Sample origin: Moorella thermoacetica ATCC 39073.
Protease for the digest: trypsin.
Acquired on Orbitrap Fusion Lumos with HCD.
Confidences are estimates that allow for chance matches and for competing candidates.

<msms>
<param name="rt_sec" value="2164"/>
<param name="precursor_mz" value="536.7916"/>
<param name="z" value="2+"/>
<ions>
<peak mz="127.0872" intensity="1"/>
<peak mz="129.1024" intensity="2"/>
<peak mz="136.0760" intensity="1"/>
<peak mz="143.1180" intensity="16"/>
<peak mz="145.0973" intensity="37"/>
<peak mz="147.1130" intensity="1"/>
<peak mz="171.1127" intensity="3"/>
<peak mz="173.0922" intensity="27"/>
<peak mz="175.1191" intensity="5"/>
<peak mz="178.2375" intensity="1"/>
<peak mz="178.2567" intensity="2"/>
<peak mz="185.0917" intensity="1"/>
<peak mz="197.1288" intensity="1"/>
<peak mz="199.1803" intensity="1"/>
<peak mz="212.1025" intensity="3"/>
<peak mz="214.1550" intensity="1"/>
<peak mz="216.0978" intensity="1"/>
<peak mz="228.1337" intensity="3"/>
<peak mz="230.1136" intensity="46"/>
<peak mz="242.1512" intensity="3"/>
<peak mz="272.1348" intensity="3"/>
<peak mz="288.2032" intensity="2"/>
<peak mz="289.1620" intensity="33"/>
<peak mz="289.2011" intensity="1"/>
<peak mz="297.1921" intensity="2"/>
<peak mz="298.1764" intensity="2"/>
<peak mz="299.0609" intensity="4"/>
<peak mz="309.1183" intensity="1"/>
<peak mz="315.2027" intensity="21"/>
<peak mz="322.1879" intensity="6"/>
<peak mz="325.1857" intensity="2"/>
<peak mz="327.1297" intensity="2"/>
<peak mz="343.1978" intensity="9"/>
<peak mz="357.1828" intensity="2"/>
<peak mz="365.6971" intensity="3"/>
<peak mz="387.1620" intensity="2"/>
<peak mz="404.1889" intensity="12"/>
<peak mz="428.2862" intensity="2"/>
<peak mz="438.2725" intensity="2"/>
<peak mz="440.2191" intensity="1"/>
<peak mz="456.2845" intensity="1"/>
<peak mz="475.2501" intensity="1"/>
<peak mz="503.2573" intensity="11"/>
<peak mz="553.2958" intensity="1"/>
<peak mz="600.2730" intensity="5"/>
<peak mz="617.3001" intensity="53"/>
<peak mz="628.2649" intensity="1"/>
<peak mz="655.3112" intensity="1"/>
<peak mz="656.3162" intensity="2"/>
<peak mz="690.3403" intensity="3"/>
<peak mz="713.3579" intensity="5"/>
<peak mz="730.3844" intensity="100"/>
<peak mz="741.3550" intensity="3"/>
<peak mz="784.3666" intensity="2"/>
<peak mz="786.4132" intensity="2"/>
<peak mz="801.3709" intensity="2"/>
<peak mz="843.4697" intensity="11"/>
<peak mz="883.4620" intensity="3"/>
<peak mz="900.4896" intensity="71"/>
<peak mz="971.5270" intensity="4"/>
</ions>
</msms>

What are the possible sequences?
{"TAGILNVDNR": 0.99}

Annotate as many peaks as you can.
[(730.3844, "y6"), (900.4896, "y8"), (617.3001, "y5"), (230.1136, "b3"), (145.0973, "a2"), (289.1620, "y2"), (173.0922, "b2"), (315.2027, "a4"), (143.1180, "internal GI-CO"), (404.1889, "y3"), (503.2573, "y4"), (843.4697, "y7"), (343.1978, "b4"), (175.1191, "y1"), (713.3579, "y6-NH3"), (600.2730, "y5-NH3"), (971.5270, "y9"), (228.1337, "internal LN"), (272.1348, "y2-NH3"), (365.6971, "y6++"), (242.1512, "internal AGI"), (883.4620, "y8-NH3"), (171.1127, "internal GI"), (212.1025, "b3-H2O"), (387.1620, "y3-NH3"), (325.1857, "b4-H2O"), (438.2725, "b5-H2O"), (428.2862, "a5"), (357.1828, "y6-NH3++"), (456.2845, "b5"), (553.2958, "b6-NH3")]